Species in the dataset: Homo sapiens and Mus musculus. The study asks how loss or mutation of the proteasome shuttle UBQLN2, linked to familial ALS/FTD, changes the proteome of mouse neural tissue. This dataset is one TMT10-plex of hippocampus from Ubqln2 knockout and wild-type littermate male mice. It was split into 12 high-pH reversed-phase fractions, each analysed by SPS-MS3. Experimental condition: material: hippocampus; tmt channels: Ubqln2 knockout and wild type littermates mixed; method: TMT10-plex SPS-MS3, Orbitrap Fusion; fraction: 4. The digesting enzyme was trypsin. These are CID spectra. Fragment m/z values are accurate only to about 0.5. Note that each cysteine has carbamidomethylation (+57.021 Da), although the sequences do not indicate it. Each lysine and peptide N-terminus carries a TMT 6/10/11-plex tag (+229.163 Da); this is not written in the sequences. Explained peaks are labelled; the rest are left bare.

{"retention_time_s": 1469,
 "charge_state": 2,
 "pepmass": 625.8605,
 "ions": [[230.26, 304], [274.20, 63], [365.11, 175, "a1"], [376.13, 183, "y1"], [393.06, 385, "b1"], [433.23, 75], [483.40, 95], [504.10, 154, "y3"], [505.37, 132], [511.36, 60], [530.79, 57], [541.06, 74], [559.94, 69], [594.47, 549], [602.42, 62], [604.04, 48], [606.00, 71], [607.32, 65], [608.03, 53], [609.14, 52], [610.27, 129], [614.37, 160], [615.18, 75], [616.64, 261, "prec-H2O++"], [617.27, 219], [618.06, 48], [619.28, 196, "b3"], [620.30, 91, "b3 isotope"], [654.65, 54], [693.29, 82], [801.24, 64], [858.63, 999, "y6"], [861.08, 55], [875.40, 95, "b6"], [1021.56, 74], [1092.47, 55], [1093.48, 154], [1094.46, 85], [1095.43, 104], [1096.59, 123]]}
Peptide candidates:
  YPEQGAK (0.85)
Modified residues: only the fixed ones | Formula: C51[13C]8H93N11[15N]2O16 | Monoisotopic mass: 1249.7072 Da | Explained intensity: 43% | Backbone bonds with an ion: 4 of 6 | Source protein: Protein unc-80 homolog (Unc80, Q8BLN6) | Position in protein: 2520-2526 | Species: Mus musculus | Measured neutral mass: 1249.706 Da | Order not shown by the fragments: P2-E3, G5-A6